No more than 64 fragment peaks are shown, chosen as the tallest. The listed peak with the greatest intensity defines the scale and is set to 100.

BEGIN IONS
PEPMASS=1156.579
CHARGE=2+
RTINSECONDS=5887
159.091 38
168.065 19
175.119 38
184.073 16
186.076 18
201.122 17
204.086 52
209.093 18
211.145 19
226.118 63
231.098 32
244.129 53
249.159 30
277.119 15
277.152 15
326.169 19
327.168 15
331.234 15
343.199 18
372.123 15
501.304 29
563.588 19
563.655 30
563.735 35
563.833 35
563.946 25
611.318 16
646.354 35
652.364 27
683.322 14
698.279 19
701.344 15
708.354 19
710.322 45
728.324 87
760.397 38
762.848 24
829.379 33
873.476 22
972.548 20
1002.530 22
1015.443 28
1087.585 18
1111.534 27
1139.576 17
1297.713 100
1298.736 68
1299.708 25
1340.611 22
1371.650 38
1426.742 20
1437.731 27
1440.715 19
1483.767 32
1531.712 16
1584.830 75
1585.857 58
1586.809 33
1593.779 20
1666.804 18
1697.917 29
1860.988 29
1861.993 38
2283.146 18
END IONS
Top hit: C(+39.99)EVDKITGEPLDVLNWEAIK - moderate, 70%
Annotation:
m/z 159.09: immonium W
m/z 326.17: internal PLD
m/z 331.23: y3
m/z 343.20: internal VDK
m/z 372.12: b3
m/z 646.35: y5
m/z 652.36: internal PLDVLN
m/z 710.32: b6-H2O
m/z 728.32: b6
m/z 760.40: y6
m/z 829.38: b7
m/z 873.48: y7
m/z 972.55: y8
m/z 1015.44: b9
m/z 1087.59: y9
m/z 1297.71: y11
m/z 1340.61: b12
m/z 1426.74: y12
m/z 1483.77: y13
m/z 1584.83: y14
m/z 1666.80: b15
m/z 1697.92: y15

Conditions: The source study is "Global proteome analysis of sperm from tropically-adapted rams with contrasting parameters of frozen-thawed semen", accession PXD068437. organism=Ovis aries. Experimental condition: strain: hair sheep. Enzyme used for proteolysis: trypsin. MS used: Q Exactive Plus.